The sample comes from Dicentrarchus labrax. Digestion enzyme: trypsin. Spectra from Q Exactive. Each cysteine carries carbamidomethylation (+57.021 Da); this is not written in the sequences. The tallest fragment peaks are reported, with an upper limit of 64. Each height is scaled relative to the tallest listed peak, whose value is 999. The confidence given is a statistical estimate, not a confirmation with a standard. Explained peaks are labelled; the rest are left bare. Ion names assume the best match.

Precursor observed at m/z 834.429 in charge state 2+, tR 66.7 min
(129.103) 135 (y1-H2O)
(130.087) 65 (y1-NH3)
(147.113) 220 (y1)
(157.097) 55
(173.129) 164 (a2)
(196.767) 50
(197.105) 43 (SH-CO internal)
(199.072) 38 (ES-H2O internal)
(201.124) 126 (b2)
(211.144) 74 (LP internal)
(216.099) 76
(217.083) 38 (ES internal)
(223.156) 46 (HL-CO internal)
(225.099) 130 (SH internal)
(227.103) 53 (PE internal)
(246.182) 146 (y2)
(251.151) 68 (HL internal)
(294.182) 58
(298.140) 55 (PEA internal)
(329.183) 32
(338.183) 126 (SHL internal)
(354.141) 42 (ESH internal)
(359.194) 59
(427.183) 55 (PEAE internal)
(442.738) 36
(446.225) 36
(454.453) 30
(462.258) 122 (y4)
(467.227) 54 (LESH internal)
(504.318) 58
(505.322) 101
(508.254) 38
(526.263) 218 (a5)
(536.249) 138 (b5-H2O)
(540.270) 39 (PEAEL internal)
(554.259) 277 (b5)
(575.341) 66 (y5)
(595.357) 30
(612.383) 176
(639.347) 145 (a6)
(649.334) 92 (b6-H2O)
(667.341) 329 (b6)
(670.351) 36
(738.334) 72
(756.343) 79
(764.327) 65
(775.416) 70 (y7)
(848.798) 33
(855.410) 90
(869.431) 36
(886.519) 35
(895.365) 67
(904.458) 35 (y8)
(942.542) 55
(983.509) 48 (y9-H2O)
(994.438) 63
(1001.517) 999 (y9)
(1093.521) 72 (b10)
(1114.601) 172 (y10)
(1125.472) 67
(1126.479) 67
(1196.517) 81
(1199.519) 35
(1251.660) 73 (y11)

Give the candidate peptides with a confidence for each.
1. SLESHLPEAELSEVK: 99%
Looks chimeric with: GVVSQAMVMCASSPDK (2+), giving b2 157.097, y3 359.194, y4 446.225, y7 764.327, y8 895.365, y9 994.438, y10 1125.472, y11 1196.517